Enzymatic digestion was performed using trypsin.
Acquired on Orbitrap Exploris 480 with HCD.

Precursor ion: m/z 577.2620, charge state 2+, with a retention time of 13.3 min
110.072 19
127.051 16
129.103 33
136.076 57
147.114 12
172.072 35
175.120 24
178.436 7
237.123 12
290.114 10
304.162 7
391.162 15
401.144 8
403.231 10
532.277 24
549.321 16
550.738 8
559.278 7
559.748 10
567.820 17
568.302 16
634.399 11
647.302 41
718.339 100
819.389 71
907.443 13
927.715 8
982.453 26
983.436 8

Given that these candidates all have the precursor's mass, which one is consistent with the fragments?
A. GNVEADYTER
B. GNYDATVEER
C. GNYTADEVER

Candidate C. b and y ion matches: 4 for A, 6 for B and 9 for C.

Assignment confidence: 99%
Identified fragments:
175.120 → y_1
304.162 → y_2
403.231 → y_3
532.277 → y_4
647.302 → y_5
718.339 → y_6
819.389 → y_7
982.453 → y_8
172.072 → b_2
136.076 → immonium Y